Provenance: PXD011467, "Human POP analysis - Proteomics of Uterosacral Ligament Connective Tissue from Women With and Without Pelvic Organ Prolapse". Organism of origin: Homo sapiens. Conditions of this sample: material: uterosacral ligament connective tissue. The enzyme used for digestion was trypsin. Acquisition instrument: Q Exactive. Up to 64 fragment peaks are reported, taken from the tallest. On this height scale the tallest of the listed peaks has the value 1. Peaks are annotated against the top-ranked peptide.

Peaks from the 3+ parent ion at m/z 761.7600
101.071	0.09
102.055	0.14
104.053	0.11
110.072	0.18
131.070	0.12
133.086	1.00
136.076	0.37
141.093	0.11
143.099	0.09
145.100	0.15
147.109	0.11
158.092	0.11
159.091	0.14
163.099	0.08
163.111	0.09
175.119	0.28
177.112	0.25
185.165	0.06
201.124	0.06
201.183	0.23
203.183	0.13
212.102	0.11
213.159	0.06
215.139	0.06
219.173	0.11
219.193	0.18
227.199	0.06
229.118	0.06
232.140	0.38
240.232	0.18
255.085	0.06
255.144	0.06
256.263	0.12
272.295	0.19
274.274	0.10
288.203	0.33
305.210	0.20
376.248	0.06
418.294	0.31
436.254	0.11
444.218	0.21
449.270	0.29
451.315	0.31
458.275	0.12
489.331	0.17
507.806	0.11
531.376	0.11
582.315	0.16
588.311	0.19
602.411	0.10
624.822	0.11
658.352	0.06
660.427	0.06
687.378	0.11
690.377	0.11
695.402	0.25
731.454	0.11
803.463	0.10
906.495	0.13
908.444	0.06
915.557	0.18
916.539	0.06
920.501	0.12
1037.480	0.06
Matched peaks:
imm(Q) 101.071
imm(Y) 136.076
y1-NH3 158.092
y1 175.119
y2 288.203
tag ion 305.210
b2 582.315
y6 690.377
b3 695.402
y7 803.463
b5 906.495
Proposed sequence: [+304.2054]-NYLPNFIQSVLSSIDLR, 90%
Precursor error: +0.2 ppm
Share of listed intensity explained: 21%
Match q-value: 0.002
Stretches of unproven order: N1-Y2, P4-N5, F6-V10, S12-D15